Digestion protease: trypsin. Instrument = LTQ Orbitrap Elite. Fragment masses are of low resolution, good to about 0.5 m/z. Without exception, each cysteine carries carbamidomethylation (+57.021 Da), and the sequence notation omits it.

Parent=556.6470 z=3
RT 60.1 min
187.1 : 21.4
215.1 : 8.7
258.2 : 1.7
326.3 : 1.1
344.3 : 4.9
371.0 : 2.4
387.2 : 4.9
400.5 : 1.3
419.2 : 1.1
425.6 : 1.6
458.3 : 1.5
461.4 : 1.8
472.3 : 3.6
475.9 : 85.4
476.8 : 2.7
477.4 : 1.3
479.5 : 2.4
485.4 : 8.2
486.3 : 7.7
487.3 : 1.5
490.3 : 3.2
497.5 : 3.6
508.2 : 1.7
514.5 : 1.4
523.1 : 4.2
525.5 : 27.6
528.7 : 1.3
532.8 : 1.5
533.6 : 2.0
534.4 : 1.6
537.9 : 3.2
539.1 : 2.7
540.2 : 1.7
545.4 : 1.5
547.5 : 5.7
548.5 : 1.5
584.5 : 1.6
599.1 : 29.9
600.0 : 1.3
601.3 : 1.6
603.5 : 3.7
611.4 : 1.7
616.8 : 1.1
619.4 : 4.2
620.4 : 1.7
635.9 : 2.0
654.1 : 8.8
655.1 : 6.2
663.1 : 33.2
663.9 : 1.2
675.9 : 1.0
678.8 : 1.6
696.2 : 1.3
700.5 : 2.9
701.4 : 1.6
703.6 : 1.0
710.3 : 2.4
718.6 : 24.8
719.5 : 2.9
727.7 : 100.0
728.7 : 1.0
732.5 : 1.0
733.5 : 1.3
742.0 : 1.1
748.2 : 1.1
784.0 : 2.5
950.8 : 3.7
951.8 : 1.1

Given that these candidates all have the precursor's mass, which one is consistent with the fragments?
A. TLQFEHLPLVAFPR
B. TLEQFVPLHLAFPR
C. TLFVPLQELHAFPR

Candidate B, TLEQFVPLHLAFPR.

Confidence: 0.99
Peak annotations: y4 at 490.3, y5 at 603.5, y6++ at 371.0, y8 at 950.8, y8++ at 475.9, y9++ at 525.5, y10++ at 599.1, y11++ at 663.1, y12++ at 727.7, y12+++ at 485.4, y13++ at 784.0, b2 at 215.1, b3 at 344.3, b5 at 619.4, b9++ at 533.6, y11-H2O++ at 654.1, b6-H2O at 700.5, a2 at 187.1, b6 or y12-H2O++ at 718.6, b5 13C at 620.4, b6-H2O 13C at 701.4, y8 13C at 951.8